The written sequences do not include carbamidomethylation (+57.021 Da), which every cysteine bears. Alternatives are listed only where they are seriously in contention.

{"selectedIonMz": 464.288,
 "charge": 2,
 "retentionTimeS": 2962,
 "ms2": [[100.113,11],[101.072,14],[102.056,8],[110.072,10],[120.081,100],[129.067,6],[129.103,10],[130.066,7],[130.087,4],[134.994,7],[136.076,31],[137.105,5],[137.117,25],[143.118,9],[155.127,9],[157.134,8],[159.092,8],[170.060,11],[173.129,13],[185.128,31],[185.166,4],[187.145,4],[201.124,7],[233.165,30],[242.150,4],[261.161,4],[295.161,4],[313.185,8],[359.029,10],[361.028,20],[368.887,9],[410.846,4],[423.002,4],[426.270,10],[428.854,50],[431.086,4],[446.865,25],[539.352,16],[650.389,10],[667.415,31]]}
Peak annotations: 101.072 (immonium Q), 120.081 (immonium F), 185.128 (y1), 233.165 (a2), 242.150 (internal LQ), 261.161 (b2), 313.185 (y2), 426.270 (y3), 539.352 (y4), 650.389 (y5-17), 667.415 (y5)
Peptide: FLQILQR(+10)
Match probability: 0.99
Other contenders: none close
Formula: C37[13C]6H72N8[15N]4O10
Cleavages seen: 5 of 6
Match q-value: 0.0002

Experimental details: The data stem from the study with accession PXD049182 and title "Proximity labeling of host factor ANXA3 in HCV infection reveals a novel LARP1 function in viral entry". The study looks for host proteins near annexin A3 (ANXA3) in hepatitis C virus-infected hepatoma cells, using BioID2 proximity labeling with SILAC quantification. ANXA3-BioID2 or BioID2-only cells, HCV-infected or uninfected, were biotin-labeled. SILAC-labeled Huh7.5 cells, biotin labeling, streptavidin pull-down of mixed light/heavy lysates, SDS-PAGE and in-gel trypsin digestion; nanoAcquity C18 60 min gradient, Q Exactive DDA top15 HCD. Sample conditions: organism: Homo sapiens; hepatitis C virus; strain: Huh7.5; material: cell lysate streptavidin pull-down; extract: biotinylated proteins, streptavidin enrichment, in-gel trypsin digest. The enzyme used for digestion was trypsin. The instrument was Q Exactive, and the fragmentation method was HCD.